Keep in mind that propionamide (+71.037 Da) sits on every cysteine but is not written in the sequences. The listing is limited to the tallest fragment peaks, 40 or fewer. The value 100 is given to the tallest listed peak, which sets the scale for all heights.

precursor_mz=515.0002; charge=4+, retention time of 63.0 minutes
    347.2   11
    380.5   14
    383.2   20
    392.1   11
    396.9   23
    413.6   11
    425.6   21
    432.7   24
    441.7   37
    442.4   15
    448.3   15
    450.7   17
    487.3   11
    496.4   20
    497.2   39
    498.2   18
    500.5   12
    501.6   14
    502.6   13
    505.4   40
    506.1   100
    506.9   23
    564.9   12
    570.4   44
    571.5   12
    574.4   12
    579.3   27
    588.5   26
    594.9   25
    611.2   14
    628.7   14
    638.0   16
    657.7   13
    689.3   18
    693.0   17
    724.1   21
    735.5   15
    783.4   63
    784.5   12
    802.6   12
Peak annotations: y3 347.2, y4 448.3, y5 611.2, y7 783.4, y8^2+ 441.7, b8^2+ 450.7, b10^2+ 588.5, b11^2+ 638.0, b13^2+ 724.1, y10^2+ or b10-H2O^2+ 579.3, y11^2+ or b11-H2O^2+ 628.7, y7 13C 784.5
Match: ETVKEDVVQFVGDYTDGR
Chance of being right: 90%
PTMs: none | Error: -1.6 ppm | Intensity explained: 31% | Bonds covered: 6 of 17 | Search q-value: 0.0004 | Neutral mass: 2055.972 Da | Residues the ladder does not order: E1-V8, Q9-F10, G12-D13, D16-R18

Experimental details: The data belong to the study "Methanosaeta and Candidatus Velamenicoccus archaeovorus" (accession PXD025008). Recorded for this sample: run type: fraction series; organism: Methanosaeta and Candidatus Velamenicoccus archaeovorus (enrichment culture); material: cells; medium: methanogenic medium with limonene as carbon source; fraction: gel slice 10. Digestion: trypsin. Instrument: LTQ Orbitrap Velos, CID. Expect fragment mass errors of up to 0.5 m/z.